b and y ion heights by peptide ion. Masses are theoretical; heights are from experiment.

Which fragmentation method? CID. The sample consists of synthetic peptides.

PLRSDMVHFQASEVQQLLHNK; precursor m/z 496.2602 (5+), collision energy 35
147.113	2	y1
171.104	1	y4^3
208.799	3	y5^3
211.144	7	b2
251.485	7	y6^3
256.153	3	y4^2
261.156	13	y2
285.156	11	b5^2
294.171	3	y7^3
312.695	7	y5^2
312.829	7	b8^3
327.194	3	y8^3
361.852	7	b9^3
367.245	8	b3
370.208	4	y9^3
398.215	19	y3
399.219	9	y10^3
400.210	10	b7^2
404.538	21	b10^3
428.217	9	b11^3
454.277	14	b4
465.584	17	y12^3
490.288	31	y8^2
511.299	34	y4
514.607	16	y13^3
533.265	8	b14^3
542.274	12	b9^2
560.294	10	y14^3
569.304	9	b5
575.951	14	b15^3
593.316	5	y15^3
598.325	8	y10^2
618.637	18	b16^3
624.383	35	y5
633.844	38	y11^2
636.996	13	y16^3
641.822	33	b11^2
675.339	3	y17^3
685.338	13	b12^2
697.873	7	y12^2
704.349	1	y18^3
739.713	3	b19^3
749.859	100	b13^2
752.441	18	y6
756.383	2	y19^3
771.407	3	y13^2
777.727	2	b20^3
799.393	36	b14^2
799.413	36	b7
863.422	8	b15^2
880.500	3	y7
889.471	1	y15^2
936.472	1	b8
979.568	1	y8
1083.540	1	b9

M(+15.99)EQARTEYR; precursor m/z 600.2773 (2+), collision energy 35
175.119	1	y1
338.182	20	y2
367.169	1	b6^2
398.209	1	y6^2
462.238	6	y7^2
467.225	2	y3
476.181	1	b4
513.221	1	b8^2
526.760	3	y8^2
568.273	100	y4
862.372	10	b7
1025.436	2	b8

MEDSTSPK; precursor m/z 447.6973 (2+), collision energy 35
147.113	2	y1
244.166	9	y2
260.142	1	y5^2
261.090	37	b2
317.656	1	y6^2
331.198	6	y3
376.117	7	b3
432.245	23	y4
463.149	4	b4
519.277	14	y5
564.197	1	b5
634.304	100	y6
651.229	2	b6
748.282	1	b7
763.347	39	y7

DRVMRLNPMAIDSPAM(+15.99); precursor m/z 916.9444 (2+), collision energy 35
272.135	1	b2
334.143	1	y3
371.204	1	b3
421.175	4	y4
502.244	1	b4
536.202	1	y5
557.286	1	b9^2
592.805	2	b10^2
649.286	14	y6
649.347	14	b11^2
658.345	1	b5
666.326	1	y12^2
706.860	100	b12^2
720.323	1	y7
731.846	1	y13^2
750.377	4	b13^2
771.429	1	b6
781.380	1	y14^2
798.903	1	b14^2
834.421	2	b15^2
851.364	1	y8
859.431	12	y15^2
885.472	46	b7
948.417	1	y9
982.525	1	b8
1062.459	1	y10
1113.566	1	b9
1175.543	1	y11
1184.603	1	b10
1297.687	1	b11
1331.645	1	y12
1412.714	6	b12
1462.685	1	y13
1499.746	1	b13
1561.754	1	y14
1596.798	1	b14
1667.836	1	b15

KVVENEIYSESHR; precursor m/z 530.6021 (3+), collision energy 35
156.593	1	y2^2
164.123	1	b3^2
175.119	5	y1
200.109	2	y3^2
228.171	3	b2
228.644	3	b4^2
264.630	1	y4^2
285.666	1	b5^2
308.146	13	y5^2
312.178	6	y2
327.239	5	b3
350.187	4	b6^2
399.210	32	y3
446.220	13	y7^2
456.282	4	b4
488.261	2	b8^2
528.253	1	y4
567.762	7	y9^2
570.325	3	b5
596.298	1	b10^2
615.284	85	y5
639.814	1	b11^2
681.818	58	y11^2
699.367	71	b6
708.344	6	b12^2
731.352	74	y12^2
778.348	100	y6
812.451	49	b7
891.432	7	y7
975.515	8	b8
1020.474	1	y8
1062.547	1	b9
1134.517	1	y9
1191.589	1	b10
1263.560	1	y10
1278.621	1	b11
1362.628	1	y11

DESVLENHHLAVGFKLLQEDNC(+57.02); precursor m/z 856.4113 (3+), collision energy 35
245.077	1	b2
293.091	5	y2
332.109	2	b3
408.118	3	y3
431.177	2	b4
462.707	1	b8^2
510.245	1	y8^2
531.236	4	b9^2
537.161	5	y4
544.261	2	b5
587.778	13	b10^2
612.290	2	y10^2
623.297	35	b11^2
661.824	2	y11^2
665.220	14	y5
672.831	38	b12^2
673.304	38	b6
697.343	1	y12^2
701.341	16	b13^2
753.885	5	y13^2
774.876	26	b14^2
778.304	7	y6
822.414	3	y14^2
838.923	13	b15^2
891.388	9	y7
895.465	20	b16^2
924.406	4	b8
947.965	9	y16^2
952.007	72	b17^2
1012.486	13	y17^2
1016.037	64	b18^2
1019.483	7	y8
1061.465	15	b9
1069.028	32	y18^2
1080.558	41	b19^2
1118.563	10	y19^2
1138.071	62	b20^2
1162.079	19	y20^2
1166.551	4	y9
1174.549	3	b10
1195.093	100	b21^2
1223.573	13	y10
1226.600	1	y21^2
1245.586	5	b11
1322.641	7	y11
1344.654	7	b12
1393.678	3	y12
1401.676	1	b13
1506.762	1	y13
1548.744	3	b14
1643.821	1	y14
1676.839	1	b15
1903.007	1	b17

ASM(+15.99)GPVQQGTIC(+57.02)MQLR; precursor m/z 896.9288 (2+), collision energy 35
288.203	7	y2
306.112	1	b3
363.133	3	b4
416.262	20	y3
460.186	1	b5
547.302	23	y4
559.254	11	b6
617.805	16	y10^2
667.339	3	y11^2
687.313	16	b7
707.333	87	y5
715.866	23	y12^2
744.377	48	y13^2
815.372	27	b8
817.894	100	y14^2
820.417	26	y6
861.410	22	y15^2
872.393	9	b9
921.464	16	y7
973.441	27	b10
978.486	72	y8
1086.525	26	b11
1106.545	55	y9
1234.603	50	y10
1246.555	10	b12
1333.672	5	y11
1377.596	13	b13
1430.724	9	y12
1487.746	15	y13
1505.655	7	b14
1618.739	18	b15
1634.781	1	y14

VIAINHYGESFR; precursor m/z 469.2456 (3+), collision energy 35
175.119	1	y1
213.160	8	b2
284.197	1	b3
298.145	1	y5^2
322.187	1	y2
324.695	1	b6^2
379.677	1	y6^2
397.281	1	b4
406.227	1	b7^2
409.219	1	y3
434.737	1	b8^2
505.228	4	y8^2
511.324	1	b5
538.262	1	y4
542.775	1	b10^2
561.770	6	y9^2
595.283	1	y5
597.289	100	y10^2
616.309	1	b11^2
648.383	1	b6
653.831	5	y11^2
758.347	1	y6
811.446	1	b7
895.406	1	y7
997.510	1	b9
1122.533	1	y9

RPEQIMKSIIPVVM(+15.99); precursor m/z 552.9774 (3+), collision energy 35
166.053	8	y1
192.106	1	b3^2
254.161	1	b2
256.135	1	b4^2
265.122	18	y2
312.677	1	b5^2
364.190	1	y3
378.197	1	b6^2
383.204	1	b3
442.245	3	b7^2
451.773	1	y8^2
461.243	27	y4
485.761	1	b8^2
511.262	1	b4
517.293	1	y9^2
542.303	1	b9^2
574.327	2	y5
598.845	36	b10^2
624.346	2	b5
647.371	1	b11^2
696.905	53	b12^2
702.385	1	y12^2
746.439	100	b13^2
755.387	6	b6
774.443	1	y7
883.482	1	b7
902.538	1	y8
1033.578	1	y9
1083.598	1	b9
1196.682	1	b10

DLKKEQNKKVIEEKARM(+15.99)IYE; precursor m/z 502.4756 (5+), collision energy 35
148.060	9	y1
162.441	1	b4^3
179.110	1	b3^2
205.455	1	b5^3
229.118	3	b2
243.158	1	b4^2
248.141	1	b6^3
286.156	1	b7^3
307.679	1	b5^2
309.497	1	y7^3
311.124	10	y2
357.213	1	b3
364.176	1	y5^2
371.552	16	b9^3
371.708	16	b6^2
399.694	3	y6^2
404.575	13	b10^3
424.208	2	y3
428.730	3	b7^2
433.220	6	y10^3
466.243	3	y11^3
485.284	15	b12^3
485.308	15	b4
508.941	4	y12^3
528.263	15	y8^2
528.298	15	b13^3
556.825	13	b9^2
570.996	100	b14^3
571.243	100	y4
592.784	21	y9^2
594.676	3	b15^3
606.359	8	b10^2
614.351	7	b5
632.340	4	y15^3
649.326	17	y10^2
662.901	3	b11^2
675.354	2	y16^3
695.721	2	b17^3
698.861	17	y11^2
718.053	5	y17^3
727.344	17	y5
727.422	17	b12^2
733.416	14	b18^3
742.409	1	b6
760.751	1	y18^3
762.908	3	y12^2
791.944	5	b13^2
798.381	1	y6
798.446	1	y19^3
855.991	1	b14^2
856.452	1	b7
883.977	1	y14^2
891.510	1	b15^2
926.476	1	y7
969.560	1	b16^2
984.547	1	b8
1012.528	1	y16^2
1055.519	1	y8
1099.620	1	b18^2
1112.642	1	b9
1184.562	1	y9

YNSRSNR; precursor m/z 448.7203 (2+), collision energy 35
175.119	39	y1
261.127	20	b4^2
266.651	4	y4^2
278.114	43	b2
289.162	14	y2
304.643	5	b5^2
310.167	38	y5^2
365.146	10	b3
367.189	22	y6^2
376.194	69	y3
521.247	21	b4
532.295	1	y4
608.279	14	b5
619.327	13	y5
722.322	100	b6
733.370	7	y6